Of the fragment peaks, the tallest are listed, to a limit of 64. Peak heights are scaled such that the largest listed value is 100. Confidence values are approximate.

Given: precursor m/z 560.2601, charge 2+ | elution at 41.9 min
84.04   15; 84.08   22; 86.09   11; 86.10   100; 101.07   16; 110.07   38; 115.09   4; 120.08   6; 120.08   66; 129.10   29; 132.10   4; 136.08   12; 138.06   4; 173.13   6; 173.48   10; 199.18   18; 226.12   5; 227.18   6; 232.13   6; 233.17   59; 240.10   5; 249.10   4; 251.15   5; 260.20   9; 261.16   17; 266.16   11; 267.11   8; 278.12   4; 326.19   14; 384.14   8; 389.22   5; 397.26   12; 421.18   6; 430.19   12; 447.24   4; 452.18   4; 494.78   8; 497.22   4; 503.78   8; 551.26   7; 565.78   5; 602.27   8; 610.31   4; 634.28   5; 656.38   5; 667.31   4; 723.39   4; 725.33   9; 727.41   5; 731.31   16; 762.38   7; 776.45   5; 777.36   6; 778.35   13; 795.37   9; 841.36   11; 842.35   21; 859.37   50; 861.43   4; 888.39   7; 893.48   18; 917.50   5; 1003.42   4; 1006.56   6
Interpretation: FIQEM[+15.9949]EHGI, probability 0.99
Mods: oxidation on M5
Theoretical neutral mass: 1118.5066 Da
Precursor mass error: -0.9 ppm
Share of listed intensity explained: 60%
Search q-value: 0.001
Species: Homo sapiens
Measured neutral mass: 1118.506 Da
Peaks accounted for: y1 132.10, y3 326.19, y5 602.27, y6 731.31, y7 859.37, y7^2+ 430.19, b2 261.16, b3 389.22, y6-64 667.31, y7-64 795.37, y7-18 841.36, y7-17 842.35, y7-18^2+ 421.18, a2 233.17, precursor-18^2+ 551.26, internal-EH-18 249.10, internal-EH 267.11, immonium E-18 84.04, immonium L/I 86.10, immonium Q 101.07, immonium H 110.07, immonium F 120.08

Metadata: The sample was sourced from Homo sapiens. Sample conditions: run type: fraction series; strain: SK-N-MC expressing HLA-A*02:01; material: cells; health: Ewing sarcoma; treatment: interferon gamma; dose: 100 IU/mL; time: 24 h; extract: HLA class I peptides (bb7.2 immunoprecipitation); fraction: 10. Which protease was used? None; the peptides were measured undigested. The instrument was Orbitrap Fusion, and the fragmentation method was HCD.